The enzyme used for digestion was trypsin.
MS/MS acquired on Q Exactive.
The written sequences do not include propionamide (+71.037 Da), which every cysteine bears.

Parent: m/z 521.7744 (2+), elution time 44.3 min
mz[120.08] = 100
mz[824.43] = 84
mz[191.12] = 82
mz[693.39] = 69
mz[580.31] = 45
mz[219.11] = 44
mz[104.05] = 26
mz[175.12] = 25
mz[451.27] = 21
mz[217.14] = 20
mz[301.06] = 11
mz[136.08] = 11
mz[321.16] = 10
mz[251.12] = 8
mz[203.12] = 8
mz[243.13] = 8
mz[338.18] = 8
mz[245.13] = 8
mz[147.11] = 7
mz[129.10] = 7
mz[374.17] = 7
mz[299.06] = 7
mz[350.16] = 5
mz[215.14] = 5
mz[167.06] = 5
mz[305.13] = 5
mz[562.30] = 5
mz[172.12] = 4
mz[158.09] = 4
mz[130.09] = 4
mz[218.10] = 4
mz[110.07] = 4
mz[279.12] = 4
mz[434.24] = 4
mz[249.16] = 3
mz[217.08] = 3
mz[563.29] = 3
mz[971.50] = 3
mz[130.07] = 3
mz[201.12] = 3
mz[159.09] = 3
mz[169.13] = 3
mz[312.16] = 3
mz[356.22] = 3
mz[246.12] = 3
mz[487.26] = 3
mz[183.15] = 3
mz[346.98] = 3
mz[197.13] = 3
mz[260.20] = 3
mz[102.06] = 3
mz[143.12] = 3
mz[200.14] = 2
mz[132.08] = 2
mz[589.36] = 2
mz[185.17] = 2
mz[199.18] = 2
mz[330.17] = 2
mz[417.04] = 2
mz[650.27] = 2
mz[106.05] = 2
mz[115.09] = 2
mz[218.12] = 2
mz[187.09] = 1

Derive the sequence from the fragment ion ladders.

Converting the precursor at m/z 521.7744 (2+) to neutral mass gives 1041.534 Da.

y fragments, read from the C-terminus, starting with one water and one proton (19.018):
y1 175.12: +156.10 = R
y2 338.18: +163.06 = Y
y3 451.27: +113.09 = L/I
y4 580.31: +129.04 = E
y5 693.39: +113.08 = L/I
y6 824.43: +131.04 = M
y7 971.50: +147.07 = F
Last y ion to MH+: 71.04 = A

In the b series, reading runs from the N-terminus and begins at a proton (1.007):
b2 219.11: +218.10 = a mass that would fit A + F
b3 350.16: +131.05 = M

The peptide in the match is AFMLELYR, at 1041.532 Da by calculation. The ladders do not distinguish L from I.

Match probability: 0.99
Assigned peaks:
ion	m/z
y1 +R	175.12
y2 +Y	338.18
y3 +L	451.27
y4 +E	580.31
y5 +L	693.39
y6 +M	824.43
y7 +F	971.50
b2 +AF	219.11
b3 +M	350.16
y1-NH3	158.09
y2-NH3	321.16
y3-NH3	434.24
y4-H2O	562.30
y4-NH3	563.29
a2	191.12
LE-CO internal	215.14
ML-CO internal	217.14
LE internal	243.13
ML internal	245.13
FM-CO internal	251.12
FM internal	279.12
LEL internal	356.22
MLE internal	374.17
MLEL internal	487.26
imm E	102.06
imm M	104.05
imm F	120.08
imm Y	136.08